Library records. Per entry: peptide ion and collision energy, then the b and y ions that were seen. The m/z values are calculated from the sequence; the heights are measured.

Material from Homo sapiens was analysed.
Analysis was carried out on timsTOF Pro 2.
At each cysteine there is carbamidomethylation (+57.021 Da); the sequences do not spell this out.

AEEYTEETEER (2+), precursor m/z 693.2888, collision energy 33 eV
304.162 717 y2
330.130 413 b3
433.204 510 y3
493.193 999 b4
534.252 510 y4
594.241 282 b5
663.294 619 y5
723.283 489 b6
792.337 358 y6
852.326 521 b7
893.385 326 y7
953.373 304 b8
1056.448 271 y8

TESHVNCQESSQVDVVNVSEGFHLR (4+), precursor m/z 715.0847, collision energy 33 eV
423.217 511 y7 2+
425.262 268 y3
455.188 157 b4
472.751 189 y8 2+
478.698 802 b8 2+
529.773 440 y9 2+
543.219 440 b9 2+
554.257 543 b5
572.330 79 y4
579.307 425 y10 2+
586.735 448 b10 2+
628.841 456 y11 2+
629.352 606 y5
630.251 268 b11 2+
668.300 79 b6
686.354 409 y12 2+
694.281 448 b12 2+
735.889 503 y13 2+
743.815 79 b13 2+
758.394 448 y6
799.918 378 y14 2+
801.328 385 b14 2+
828.331 228 b7
843.434 173 y15 2+
845.426 999 y7
886.950 94 y16 2+
944.495 181 y8
951.471 79 y17 2+
956.389 354 b8
957.418 425 b17 2+
1058.538 157 y9
1085.432 87 b9
1157.606 189 y10
1259.496 79 b11

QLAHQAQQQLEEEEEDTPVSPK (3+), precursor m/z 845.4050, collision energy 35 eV
331.198 779 y3
517.262 999 b9 2+
527.319 186 y5
573.804 779 b10 2+
628.366 999 y6
638.326 372 b11 2+
743.393 593 y7
767.368 406 b13 2+
831.890 830 b14 2+
872.436 508 y8
905.459 390 b8
953.924 694 b16 2+

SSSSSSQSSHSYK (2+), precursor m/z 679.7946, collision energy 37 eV
534.267 950 y4
621.299 731 y5
708.331 828 y6
836.390 244 y7
923.422 999 y8
962.381 560 b10
1010.454 268 y9

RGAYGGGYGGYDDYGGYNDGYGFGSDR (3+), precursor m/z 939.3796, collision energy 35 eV
285.167 400 b3
377.178 885 y3
420.193 714 b9 2+
434.199 471 y4
448.230 699 b4
505.252 999 b5
581.268 171 y5
625.757 842 y11 2+
638.289 400 y6
645.263 585 b13 2+
726.794 671 b14 2+
755.305 999 b15 2+
764.310 342 y14 2+
782.358 300 b8
783.816 514 b16 2+
858.374 143 y8
896.401 357 b10
1087.444 557 y10
1089.925 342 b21 2+
1364.550 314 y13

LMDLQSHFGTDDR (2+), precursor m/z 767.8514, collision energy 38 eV
245.132 614 b2
290.146 999 y2
360.159 371 b3
405.173 143 y3
473.243 385 b4
563.242 328 y5
601.301 528 b5
710.310 143 y6
825.392 528 b7
847.369 300 y7
934.401 157 y8
972.461 143 b8
1175.544 171 y10

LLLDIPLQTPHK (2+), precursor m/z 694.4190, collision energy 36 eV
227.175 355 b2
284.172 607 y2
340.259 178 b3
381.224 392 y3
455.286 481 b4
482.272 311 y4
568.370 229 b5
610.331 400 y5
723.415 348 y6
820.468 999 y7
933.552 96 y8
1048.579 392 y9
1161.663 318 y10

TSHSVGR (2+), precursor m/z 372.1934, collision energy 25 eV
232.140 251 y2
326.146 246 b3
331.209 380 y3
418.241 999 y4
555.300 324 y5
569.268 329 b6
642.332 56 y6

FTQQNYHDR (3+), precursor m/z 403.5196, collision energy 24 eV
249.123 276 b2
290.146 999 y2
416.688 586 y6 2+
427.205 700 y3
480.718 712 y7 2+
531.242 655 y8 2+
590.268 861 y4
704.311 873 y5
832.370 827 y6

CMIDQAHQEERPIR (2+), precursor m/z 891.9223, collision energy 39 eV
292.078 999 b2
385.256 652 y3
405.162 934 b3
520.189 521 b4
541.357 565 y4
1113.445 847 b9

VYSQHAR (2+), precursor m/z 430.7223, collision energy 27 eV
246.156 476 y2
350.171 95 b3
383.215 400 y3
511.274 219 y4
598.306 999 y5
615.289 447 b5
761.369 314 y6

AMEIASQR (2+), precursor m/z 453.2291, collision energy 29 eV
203.085 57 b2
303.178 122 y2
332.127 108 b3
390.210 112 y3
445.212 65 b4
461.247 729 y4
574.331 380 y5
703.373 999 y6
834.414 67 y7